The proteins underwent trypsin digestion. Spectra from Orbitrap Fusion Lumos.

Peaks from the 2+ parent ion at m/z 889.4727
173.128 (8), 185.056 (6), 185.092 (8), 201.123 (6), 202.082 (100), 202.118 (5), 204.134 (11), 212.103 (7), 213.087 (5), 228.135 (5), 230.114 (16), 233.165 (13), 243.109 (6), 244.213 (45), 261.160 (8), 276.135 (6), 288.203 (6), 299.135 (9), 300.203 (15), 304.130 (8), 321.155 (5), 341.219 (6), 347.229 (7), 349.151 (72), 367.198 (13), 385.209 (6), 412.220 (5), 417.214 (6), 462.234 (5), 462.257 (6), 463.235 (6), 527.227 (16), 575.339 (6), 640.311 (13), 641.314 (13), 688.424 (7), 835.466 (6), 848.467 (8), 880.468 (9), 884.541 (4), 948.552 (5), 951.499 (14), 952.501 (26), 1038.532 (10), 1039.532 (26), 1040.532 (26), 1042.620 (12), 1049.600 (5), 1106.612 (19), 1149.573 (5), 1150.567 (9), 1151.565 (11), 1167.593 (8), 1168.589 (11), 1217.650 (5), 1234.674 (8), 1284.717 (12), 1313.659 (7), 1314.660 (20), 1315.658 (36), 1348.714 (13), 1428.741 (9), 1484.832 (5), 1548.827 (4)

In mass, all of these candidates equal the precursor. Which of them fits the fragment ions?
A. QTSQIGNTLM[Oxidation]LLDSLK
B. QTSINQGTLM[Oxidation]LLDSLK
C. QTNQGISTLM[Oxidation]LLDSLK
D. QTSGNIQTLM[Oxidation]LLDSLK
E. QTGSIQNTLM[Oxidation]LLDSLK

The answer is B.

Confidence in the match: 99%
Explained peaks: 202.118 a(2)+, 212.103 b(2)-H2O+, 213.087 b(2)-NH3+, 230.114 b(2)+, 299.135 b(3)-H2O+, 347.229 y(3)+, 412.220 b(4)-H2O+, 462.257 y(4)+, 575.339 y(5)+, 688.424 y(6)+, 835.466 y(7)+, 880.468 p-H2O++, 884.541 y(8)-CH4SO+, 948.552 y(8)+, 1042.620 y(10)-CH4SO+, 1049.600 y(9)+, 1106.612 y(10)+, 1217.650 y(11)-NH3+, 1234.674 y(11)+, 1284.717 y(12)-CH4SO+, 1348.714 y(12)+, 1484.832 y(14)-CH4SO+, 1548.827 y(14)+